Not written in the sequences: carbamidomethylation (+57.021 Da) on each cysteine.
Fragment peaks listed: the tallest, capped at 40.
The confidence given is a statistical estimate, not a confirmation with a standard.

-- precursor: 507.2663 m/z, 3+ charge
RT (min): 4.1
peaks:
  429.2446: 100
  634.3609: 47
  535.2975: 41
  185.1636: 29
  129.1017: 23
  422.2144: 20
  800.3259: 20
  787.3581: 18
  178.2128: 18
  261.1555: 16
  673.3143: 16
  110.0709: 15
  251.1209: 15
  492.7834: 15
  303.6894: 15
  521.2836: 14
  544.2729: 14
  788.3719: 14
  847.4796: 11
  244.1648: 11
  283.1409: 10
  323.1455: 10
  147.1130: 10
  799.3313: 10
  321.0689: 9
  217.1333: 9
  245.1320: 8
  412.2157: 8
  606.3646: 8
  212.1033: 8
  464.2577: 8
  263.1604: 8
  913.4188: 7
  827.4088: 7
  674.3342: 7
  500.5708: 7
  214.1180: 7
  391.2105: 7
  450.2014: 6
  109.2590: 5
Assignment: IVNHAVVNEDPNAK - 99%
Mods: none | Elemental formula: C65H106N20O22 | Error: -1.3 ppm | Explained intensity: 63% | Cleavages seen: 8 of 13 | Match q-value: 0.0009 | Precursor neutral mass: 1518.777 Da
What each peak is: 147.1130 y1, 429.2446 y4, 544.2729 y5, 673.3143 y6, 787.3581 y7, 464.2577 b4, 535.2975 b5, 634.3609 b6, 847.4796 b8, 129.1017 y1-H2O, 412.2157 y4-NH3, 185.1636 a2, 212.1033 int PN, 214.1180 int VN, 283.1409 int PNA, 323.1455 int NHA, 422.2144 int VNHA, 110.0709 imm(H)

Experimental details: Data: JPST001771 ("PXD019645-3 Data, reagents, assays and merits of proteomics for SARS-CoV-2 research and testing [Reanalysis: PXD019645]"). Enzyme: trypsin. The spectra were recorded on Orbitrap Fusion Lumos.